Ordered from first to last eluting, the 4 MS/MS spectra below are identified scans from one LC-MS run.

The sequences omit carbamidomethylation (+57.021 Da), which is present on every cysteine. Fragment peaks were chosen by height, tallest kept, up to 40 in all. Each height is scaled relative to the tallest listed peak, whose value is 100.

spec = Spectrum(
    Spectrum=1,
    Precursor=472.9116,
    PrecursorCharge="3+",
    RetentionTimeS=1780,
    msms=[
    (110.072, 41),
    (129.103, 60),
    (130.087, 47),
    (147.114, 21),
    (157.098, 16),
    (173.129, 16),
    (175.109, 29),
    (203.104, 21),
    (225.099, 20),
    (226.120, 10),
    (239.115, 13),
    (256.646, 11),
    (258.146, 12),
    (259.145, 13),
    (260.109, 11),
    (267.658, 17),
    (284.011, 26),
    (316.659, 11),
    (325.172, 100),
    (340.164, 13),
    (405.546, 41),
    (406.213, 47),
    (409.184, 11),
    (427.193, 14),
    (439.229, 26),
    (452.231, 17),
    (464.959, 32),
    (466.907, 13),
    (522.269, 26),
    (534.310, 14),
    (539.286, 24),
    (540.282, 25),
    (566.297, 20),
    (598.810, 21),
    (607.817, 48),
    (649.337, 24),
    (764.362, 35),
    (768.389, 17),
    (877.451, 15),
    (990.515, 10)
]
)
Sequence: TTHSLLDDKMQK (confidence 99%)
Formula: C59H101N17O21S | Calculated mass: 1415.7079 Da | Intensity explained: 84% | Backbone bonds with an ion: 9 of 11 | Protein match: Regulator of G-protein signaling 1 (RGS1, Q08116) | Location: 29-40
Assignments: 147.114 y1+, 406.213 y3+, 534.310 y4+, 267.658 y4++, 649.337 y5+, 325.172 y5++, 764.362 y6+, 877.451 y7+, 439.229 y7++, 539.286 y9++, 607.817 y10++, 405.546 y10+++, 203.104 b2+, 340.164 b3+, 427.193 b4+, 540.282 b5+, 768.389 b7+, 129.103 y1-H2O+, 130.087 y1-NH3+, 258.146 y2-NH3+, 259.145 y4-NH3++, 316.659 y5-NH3++, 598.810 y10-H2O++, 409.184 b4-H2O+, 522.269 b5-H2O+, 175.109 a2+, 466.907 prec-H2O+++, 225.099 internal HS, 239.115 internal TH, 260.109 internal MQ, 110.072 H immonium

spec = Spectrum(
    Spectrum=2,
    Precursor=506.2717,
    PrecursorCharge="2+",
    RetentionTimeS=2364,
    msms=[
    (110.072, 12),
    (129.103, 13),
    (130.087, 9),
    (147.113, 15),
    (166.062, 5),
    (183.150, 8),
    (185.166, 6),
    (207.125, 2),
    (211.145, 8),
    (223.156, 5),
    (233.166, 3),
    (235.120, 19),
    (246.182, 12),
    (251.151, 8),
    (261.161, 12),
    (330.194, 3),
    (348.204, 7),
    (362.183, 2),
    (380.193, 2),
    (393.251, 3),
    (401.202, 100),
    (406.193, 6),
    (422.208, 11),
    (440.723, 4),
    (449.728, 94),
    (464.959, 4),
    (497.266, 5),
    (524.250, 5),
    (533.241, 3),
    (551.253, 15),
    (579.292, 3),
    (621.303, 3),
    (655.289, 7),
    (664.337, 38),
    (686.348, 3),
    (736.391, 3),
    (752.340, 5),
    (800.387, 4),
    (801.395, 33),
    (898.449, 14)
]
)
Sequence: IPHLESGMK (confidence 99%)
Formula: C44H74N12O13S | Calculated mass: 1010.5219 Da | Intensity explained: 85% | Backbone bonds with an ion: 6 of 8 | Protein match: Regulator of G-protein signaling 1 (RGS1, Q08116) | Location: 58-66
Assignments: 147.113 y1+, 422.208 y4+, 551.253 y5+, 664.337 y6+, 801.395 y7+, 401.202 y7++, 898.449 y8+, 449.728 y8++, 211.145 b2+, 348.204 b3+, 129.103 y1-H2O+, 130.087 y1-NH3+, 533.241 y5-H2O+, 440.723 y8-H2O++, 330.194 b3-H2O+, 183.150 a2+, 497.266 prec-H2O++, 207.125 internal PH-CO, 223.156 internal HL-CO, 235.120 internal PH, 251.151 internal HL, 362.183 internal HLE-H2O, 380.193 internal HLE, 621.303 internal PHLESG, 110.072 H immonium

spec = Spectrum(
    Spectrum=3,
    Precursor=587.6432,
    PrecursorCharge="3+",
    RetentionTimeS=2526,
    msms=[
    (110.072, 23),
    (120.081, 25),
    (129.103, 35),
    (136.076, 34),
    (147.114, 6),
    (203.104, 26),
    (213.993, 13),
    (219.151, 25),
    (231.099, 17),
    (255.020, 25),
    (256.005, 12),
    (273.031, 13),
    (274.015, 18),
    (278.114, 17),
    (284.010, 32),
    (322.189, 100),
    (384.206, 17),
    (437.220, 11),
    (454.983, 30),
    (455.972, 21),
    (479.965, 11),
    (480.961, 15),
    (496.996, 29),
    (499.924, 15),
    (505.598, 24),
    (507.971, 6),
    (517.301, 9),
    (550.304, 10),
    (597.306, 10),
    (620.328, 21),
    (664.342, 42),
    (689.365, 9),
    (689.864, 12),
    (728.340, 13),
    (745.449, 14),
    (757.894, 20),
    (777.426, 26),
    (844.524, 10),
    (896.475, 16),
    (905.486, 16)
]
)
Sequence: FVHSDAAKQINIDFR (confidence 99%)
Formula: C79H121N23O23 | Calculated mass: 1759.9006 Da | Intensity explained: 47% | Backbone bonds with an ion: 9 of 14 | Protein match: Regulator of G-protein signaling 1 (RGS1, Q08116) | Location: 140-154
Assignments: 322.189 y2+, 437.220 y3+, 550.304 y4+, 664.342 y5+, 777.426 y6+, 905.486 y7+, 517.301 y8++, 689.365 y12++, 757.894 y13++, 505.598 y13+++, 384.206 b3+, 728.340 b7+, 597.306 b11-H2O++, 219.151 a2+, 110.072 H immonium, 120.081 F immonium, 689.864 y12++ isotope

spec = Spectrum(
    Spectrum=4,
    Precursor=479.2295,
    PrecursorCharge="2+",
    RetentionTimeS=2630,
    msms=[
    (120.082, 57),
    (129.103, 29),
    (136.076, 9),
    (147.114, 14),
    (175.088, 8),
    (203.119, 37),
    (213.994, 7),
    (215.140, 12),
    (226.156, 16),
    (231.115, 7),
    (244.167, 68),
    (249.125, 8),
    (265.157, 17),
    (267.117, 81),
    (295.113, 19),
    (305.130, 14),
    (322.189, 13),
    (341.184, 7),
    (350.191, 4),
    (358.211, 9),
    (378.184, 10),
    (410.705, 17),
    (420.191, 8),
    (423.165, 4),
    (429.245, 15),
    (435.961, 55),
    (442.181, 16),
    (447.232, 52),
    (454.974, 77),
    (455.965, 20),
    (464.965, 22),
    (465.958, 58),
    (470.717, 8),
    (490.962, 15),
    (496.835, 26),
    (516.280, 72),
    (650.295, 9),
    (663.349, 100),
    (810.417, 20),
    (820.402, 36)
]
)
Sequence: M(+15.99)FFSANPK (confidence 99%)
Formula: C44H64N10O12S | Calculated mass: 956.4426 Da | Intensity explained: 57% | Backbone bonds with an ion: 7 of 7 | Protein match: Regulator of G-protein signaling 1 (RGS1, Q08116) | Location: 17-24
Assignments: 147.114 y1+, 244.167 y2+, 358.211 y3+, 429.245 y4+, 516.280 y5+, 663.349 y6+, 810.417 y7+, 295.113 b2+, 442.181 b3+, 129.103 y1-H2O+, 226.156 y2-H2O+, 341.184 y3-NH3+, 231.115 b2-CH4SO+, 378.184 b3-CH4SO+, 650.295 b6-CH4SO+, 267.117 a2+, 447.232 prec-CH4SO++, 470.717 prec-NH3++, 420.191 internal FSAN, 120.082 F immonium

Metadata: Organism(s): Homo sapiens. MS2 fragmentation method: HCD.